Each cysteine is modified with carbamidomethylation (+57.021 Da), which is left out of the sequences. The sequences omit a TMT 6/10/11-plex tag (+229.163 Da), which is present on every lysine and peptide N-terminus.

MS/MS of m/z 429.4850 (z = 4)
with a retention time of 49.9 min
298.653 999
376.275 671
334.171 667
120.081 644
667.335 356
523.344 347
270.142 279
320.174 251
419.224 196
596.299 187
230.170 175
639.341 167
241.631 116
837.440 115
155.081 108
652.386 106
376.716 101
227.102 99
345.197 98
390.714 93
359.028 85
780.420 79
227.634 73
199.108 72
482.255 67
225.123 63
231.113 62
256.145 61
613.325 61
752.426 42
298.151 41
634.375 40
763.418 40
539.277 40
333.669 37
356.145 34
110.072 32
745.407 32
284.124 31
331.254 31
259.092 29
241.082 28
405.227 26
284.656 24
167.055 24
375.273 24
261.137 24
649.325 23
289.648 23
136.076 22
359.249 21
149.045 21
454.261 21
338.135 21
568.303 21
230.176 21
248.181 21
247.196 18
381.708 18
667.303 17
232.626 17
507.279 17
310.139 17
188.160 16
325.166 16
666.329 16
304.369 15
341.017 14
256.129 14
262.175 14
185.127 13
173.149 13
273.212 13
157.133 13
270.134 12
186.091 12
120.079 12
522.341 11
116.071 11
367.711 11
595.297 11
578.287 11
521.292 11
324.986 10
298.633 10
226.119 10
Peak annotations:
  376.275 y1
  523.344 y2
  262.175 y2++
  652.386 y3
  345.197 b1
  482.255 b2
  241.631 b2++
  539.277 b3
  270.142 b3++
  596.299 b4
  298.653 b4++
  667.335 b5
  334.171 b5++
  780.420 b6
  390.714 b6++
  837.440 b7
  419.224 b7++
  359.249 y1-NH3
  634.375 y3-H2O
  763.418 y4-H2O
  232.626 b2-H2O++
  261.137 b3-H2O++
  578.287 b4-H2O
  289.648 b4-H2O++
  649.325 b5-H2O
  325.166 b5-H2O++
  381.708 b6-H2O++
  454.261 a2
  568.303 a4
  639.341 a5
  752.426 a6
  155.081 int GP
  157.133 int AL-CO
  185.127 int AL
  199.108 int PE-CO
  227.102 int PE
  241.082 int EE-H2O
  259.092 int EE
  284.124 int GPE
  338.135 int PEE-H2O
  356.145 int PEE
  110.072 imm H
  120.081 imm F
  230.170 whole tag
Assignment: DHGGALGPEEFK
Confidence: near certain
Backbone bonds with an ion: 10 of 11 | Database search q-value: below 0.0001 | Source protein: Alpha-actinin-4 (ACTN4, O43707) | Location: 780-791 | Neutral mass: 1713.911 Da

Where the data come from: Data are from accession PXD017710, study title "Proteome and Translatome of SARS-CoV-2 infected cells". Derived from Homo sapiens. Experimental condition: run type: fraction series; material: cells; fraction: 2. enzyme=trypsin. Instrument used: Q Exactive HF. Fragmentation used: HCD.